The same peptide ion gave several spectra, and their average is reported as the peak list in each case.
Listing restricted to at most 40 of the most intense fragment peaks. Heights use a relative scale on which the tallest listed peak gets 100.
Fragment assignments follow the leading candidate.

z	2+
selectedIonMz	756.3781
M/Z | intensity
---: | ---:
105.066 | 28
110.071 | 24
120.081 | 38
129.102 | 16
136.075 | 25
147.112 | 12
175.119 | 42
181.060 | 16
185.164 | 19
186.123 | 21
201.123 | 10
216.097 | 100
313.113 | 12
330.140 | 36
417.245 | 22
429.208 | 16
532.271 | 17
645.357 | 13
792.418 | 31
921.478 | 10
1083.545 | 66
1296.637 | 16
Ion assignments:
175.119  y1
417.245  y3
532.271  y4
645.357  y5
792.418  y6
1083.545  y8
216.097  b2
330.140  b3
429.208  b4
313.113  b3-NH3
120.081  Imm-F
136.075  Imm-Y
Possible peptides: {"SQNVYQFIDLQ[Deamidated]R": "near certain, 99%"}
Share of listed intensity explained: 71% | Source protein: Glutamate synthase [NADPH] small chain (gltD, P09832) | Species: Escherichia coli | Residues whose order the peaks leave open: S1-Q2, Y5-Q6, L10-Q11

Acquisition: Organism: Escherichia coli. Ion dissociation was performed by HCD.